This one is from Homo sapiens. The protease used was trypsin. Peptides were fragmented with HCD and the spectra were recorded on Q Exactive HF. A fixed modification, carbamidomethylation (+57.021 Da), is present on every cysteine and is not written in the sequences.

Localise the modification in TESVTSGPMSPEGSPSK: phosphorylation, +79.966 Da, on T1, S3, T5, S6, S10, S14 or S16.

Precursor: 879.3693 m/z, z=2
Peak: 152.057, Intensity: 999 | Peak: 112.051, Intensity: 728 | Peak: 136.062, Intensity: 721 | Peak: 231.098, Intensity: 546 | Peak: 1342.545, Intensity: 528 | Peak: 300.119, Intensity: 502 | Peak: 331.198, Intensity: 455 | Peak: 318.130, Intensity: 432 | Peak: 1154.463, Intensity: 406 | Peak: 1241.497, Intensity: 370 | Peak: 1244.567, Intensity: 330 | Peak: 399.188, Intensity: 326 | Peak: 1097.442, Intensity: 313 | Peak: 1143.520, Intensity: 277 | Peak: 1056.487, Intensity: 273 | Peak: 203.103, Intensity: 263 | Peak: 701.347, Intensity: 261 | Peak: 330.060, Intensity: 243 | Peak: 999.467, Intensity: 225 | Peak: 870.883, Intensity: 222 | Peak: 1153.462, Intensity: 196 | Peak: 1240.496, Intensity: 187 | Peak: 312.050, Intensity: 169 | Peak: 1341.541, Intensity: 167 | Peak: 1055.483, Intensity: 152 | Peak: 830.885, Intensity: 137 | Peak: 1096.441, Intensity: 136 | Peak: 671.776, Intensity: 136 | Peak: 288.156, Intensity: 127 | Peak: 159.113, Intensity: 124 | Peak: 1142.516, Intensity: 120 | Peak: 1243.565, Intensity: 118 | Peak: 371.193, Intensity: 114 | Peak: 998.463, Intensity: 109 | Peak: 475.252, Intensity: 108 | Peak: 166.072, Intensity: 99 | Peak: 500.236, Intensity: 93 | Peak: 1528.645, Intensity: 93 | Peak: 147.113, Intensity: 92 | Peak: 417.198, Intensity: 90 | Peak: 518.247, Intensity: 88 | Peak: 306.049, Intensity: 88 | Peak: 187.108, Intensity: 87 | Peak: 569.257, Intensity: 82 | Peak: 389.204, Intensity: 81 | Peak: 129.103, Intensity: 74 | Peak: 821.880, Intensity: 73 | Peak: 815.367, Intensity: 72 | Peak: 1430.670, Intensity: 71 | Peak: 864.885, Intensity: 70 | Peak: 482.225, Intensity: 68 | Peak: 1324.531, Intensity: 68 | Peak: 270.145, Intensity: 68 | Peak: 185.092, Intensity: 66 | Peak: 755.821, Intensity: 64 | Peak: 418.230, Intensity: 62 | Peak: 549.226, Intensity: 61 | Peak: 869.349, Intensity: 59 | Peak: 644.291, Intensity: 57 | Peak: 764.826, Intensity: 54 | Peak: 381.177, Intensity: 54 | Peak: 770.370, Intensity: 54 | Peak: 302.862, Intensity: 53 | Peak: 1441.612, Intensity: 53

The site of modification is S10; the peptide is TESVTSGPMS[Phospho]PEGSPSK. y10 at 1096.441 and y11 at 1153.462 can be explained by S10 but not by S6. S10 fits y4 at 418.230, y5 at 475.252 and y7 at 701.347; the alternative, S14, fails to. ion(s): y10 at 1096.441, y11 at 1153.462 and y12 at 1240.496 | fits: S10 | does not fit: T5.

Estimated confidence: 99%
Fragment annotation: y1 = 147.113; y3 = 331.198; y4 = 418.230; y5 = 475.252; y7 = 701.347; y10 = 1096.441; y11 = 1153.462; y12 = 1240.496; y13 = 1341.541; b2 = 231.098; b3 = 318.130; b4 = 417.198; b5 = 518.247; y1-H2O = 129.103; y8-H3PO4 = 770.370; y10-H3PO4 = 998.463; y11-H3PO4 = 1055.483; y12-H3PO4 = 1142.516; y13-H3PO4 = 1243.565; b3-H2O = 300.119; b4-H2O = 399.188; b5-H2O = 500.236; b7-H2O = 644.291; a2 = 203.103; a4 = 389.204; int. SV-CO = 159.113; int. SP = 185.092; int. SV = 187.108; int. SVT-H2O = 270.145; int. SVT = 288.156